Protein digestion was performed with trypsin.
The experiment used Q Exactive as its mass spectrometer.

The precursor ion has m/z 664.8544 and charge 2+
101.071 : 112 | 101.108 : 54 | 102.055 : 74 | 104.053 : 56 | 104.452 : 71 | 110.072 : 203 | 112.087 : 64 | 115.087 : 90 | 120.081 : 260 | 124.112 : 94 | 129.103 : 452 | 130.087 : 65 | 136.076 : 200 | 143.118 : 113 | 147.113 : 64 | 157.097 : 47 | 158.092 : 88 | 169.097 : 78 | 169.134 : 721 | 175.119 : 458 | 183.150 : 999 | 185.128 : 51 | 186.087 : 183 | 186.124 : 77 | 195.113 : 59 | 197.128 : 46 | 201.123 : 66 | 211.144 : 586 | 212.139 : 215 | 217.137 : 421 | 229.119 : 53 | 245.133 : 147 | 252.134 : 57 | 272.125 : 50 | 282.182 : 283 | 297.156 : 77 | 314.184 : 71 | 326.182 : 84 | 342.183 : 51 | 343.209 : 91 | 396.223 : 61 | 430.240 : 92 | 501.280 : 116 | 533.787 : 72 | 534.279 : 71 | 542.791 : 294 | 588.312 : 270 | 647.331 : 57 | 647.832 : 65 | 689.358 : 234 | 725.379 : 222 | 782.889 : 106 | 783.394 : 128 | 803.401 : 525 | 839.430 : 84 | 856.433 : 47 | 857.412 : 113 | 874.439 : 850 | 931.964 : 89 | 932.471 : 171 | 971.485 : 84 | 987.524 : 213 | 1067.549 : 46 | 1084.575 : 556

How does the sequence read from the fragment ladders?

The precursor ion at m/z 664.8544 carries charge 2+, so its neutral mass is 1327.694 Da.

Starting from water plus a proton (19.018), the y series reads from the C-terminus:
y1 175.119: +156.101 = R
y3 343.209: +168.090 = a gap that fits A + P (order open)
y4 430.240: +87.031 = S
y5 501.280: +71.040 = A
y6 588.312: +87.032 = S
y7 689.358: +101.046 = T
y8 803.401: +114.043 = N
y9 874.439: +71.038 = A
y10 987.524: +113.085 = L/I
y11 1084.575: +97.051 = P
MH+ exceeds the last y ion by 244.13, corresponding to a gap that fits F + P, or L/I + M (order open)

b-ion ladder, read starting at the N-terminus, from a single proton (1.007):
b2 245.133: +244.126 = a gap that fits F + P, or L/I + M (order open)
b3 342.183: +97.050 = P

So far the sequence reads (244.126 Da)PLANTSAS(168.090 Da)R, with masses in place of the unread parts. I and L are not distinguished.

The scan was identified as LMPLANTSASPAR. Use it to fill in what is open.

244.126: LM, 244.125 by calculation
168.090: PA, 168.090 by calculation
Whole peptide: calculated 1327.692 Da, measured 1327.694.

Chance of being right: 99%
Peak assignments:
104.05,immonium M
112.09,immonium R-NH3
158.09,y1-NH3
169.10,int PA
175.12,y1
183.15,int PL-CO
185.13,int LA
186.09,int AN
211.14,int PL
217.14,a2
245.13,b2
282.18,int PLA
326.18,y3-NH3
342.18,b3
343.21,y3
396.22,int PLAN
430.24,y4
501.28,y5
533.79,y11-H2O++
534.28,y11-NH3++
542.79,y11++
588.31,y6
689.36,y7
803.40,y8
856.43,y9-H2O
857.41,y9-NH3
874.44,y9
987.52,y10
1067.55,y11-NH3
1084.58,y11